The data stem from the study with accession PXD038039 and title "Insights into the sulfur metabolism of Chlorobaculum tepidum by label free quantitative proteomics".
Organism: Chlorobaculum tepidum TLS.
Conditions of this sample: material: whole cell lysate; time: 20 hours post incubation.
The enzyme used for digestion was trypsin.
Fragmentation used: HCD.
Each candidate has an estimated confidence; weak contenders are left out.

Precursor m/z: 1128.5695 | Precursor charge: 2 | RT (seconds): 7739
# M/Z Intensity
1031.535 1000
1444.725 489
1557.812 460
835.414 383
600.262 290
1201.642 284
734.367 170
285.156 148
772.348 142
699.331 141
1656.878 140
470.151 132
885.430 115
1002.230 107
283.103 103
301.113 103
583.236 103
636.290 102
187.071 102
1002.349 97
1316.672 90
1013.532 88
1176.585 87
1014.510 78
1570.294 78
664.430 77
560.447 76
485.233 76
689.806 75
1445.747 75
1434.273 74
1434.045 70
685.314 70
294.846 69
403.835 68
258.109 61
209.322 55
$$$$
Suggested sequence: DAEGNLVIGADGLPVTGSENSIK [high, 90%]
Calculated monoisotopic mass: 2255.1281 Da | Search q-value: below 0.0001 | From protein: Vitamin B12-dependent ribonucleotide reductase (CT0578, Q8KEV4) | Location: 44-66 | Neutral mass: 2255.124 Da
Ions assigned: b2 = 187.071, internal AEG = 258.109, internal EGN-18 = 283.103, internal GNL = 285.156, internal EGN = 301.113, b5-17 = 470.151, b6-17 = 583.236, b6 = 600.262, b7 = 699.331, y7 = 734.367, y8 = 835.414, y10-18 = 1013.532, y10-17 = 1014.510, y10 = 1031.535, y12 = 1201.642, y13 = 1316.672, y15 = 1444.725, y16 = 1557.812, y17 = 1656.878